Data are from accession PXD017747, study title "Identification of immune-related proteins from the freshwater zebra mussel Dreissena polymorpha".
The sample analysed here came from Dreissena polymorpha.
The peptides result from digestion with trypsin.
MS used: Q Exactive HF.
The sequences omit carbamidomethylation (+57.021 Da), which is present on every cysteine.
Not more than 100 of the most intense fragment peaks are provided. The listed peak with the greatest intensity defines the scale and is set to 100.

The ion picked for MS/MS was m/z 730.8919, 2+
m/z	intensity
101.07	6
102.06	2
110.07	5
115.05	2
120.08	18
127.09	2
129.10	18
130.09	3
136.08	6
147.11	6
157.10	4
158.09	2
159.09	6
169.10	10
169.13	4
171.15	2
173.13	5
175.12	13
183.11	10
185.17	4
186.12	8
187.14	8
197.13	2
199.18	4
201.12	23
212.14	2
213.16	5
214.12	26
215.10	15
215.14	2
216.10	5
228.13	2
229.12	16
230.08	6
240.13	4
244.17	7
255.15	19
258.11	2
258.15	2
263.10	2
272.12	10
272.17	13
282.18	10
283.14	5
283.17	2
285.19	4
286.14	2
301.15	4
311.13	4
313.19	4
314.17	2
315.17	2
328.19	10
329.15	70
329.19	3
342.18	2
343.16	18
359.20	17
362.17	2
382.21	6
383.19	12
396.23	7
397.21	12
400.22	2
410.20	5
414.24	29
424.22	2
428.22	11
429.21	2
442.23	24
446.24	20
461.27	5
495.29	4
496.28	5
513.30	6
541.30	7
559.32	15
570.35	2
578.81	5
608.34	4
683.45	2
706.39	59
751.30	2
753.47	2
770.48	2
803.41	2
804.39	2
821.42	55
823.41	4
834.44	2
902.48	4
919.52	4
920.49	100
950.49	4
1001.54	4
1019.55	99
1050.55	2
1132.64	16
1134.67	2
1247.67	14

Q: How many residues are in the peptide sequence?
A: Length: 14 residues.

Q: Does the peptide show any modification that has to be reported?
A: No reportable modification.

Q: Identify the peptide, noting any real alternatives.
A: {"GGVDIVVDFISSPR": "99%"}

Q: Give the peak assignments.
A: 115.05 b2, 120.08 immonium F, 129.10 internal GV-CO, 157.10 internal GV, 158.09 y1-NH3, 173.13 internal IS-CO, 175.12 y1, 183.11 internal IS-H2O, 185.17 internal IV-CO, 186.12 a3, 201.12 internal IS, 213.16 internal IV, 214.12 b3, 215.10 internal VD, 229.12 internal DI, 255.15 y2-NH3, 263.10 internal DF, 272.12 internal GVD, 272.17 y2, 301.15 a4, 311.13 b4-H2O, 314.17 internal VVD, 328.19 internal VDI, 329.15 b4, 342.18 y3-NH3, 359.20 y3, 362.17 internal VDF, 414.24 a5, 424.22 b5-H2O, 429.21 y4-NH3, 442.23 b5, 446.24 y4, 513.30 a6, 541.30 b6, 559.32 y5, 706.39 y6, 803.41 y7-H2O, 804.39 y7-NH3, 821.42 y7, 902.48 y8-H2O, 920.49 y8, 1001.54 y9-H2O, 1019.55 y9, 1132.64 y10, 1247.67 y11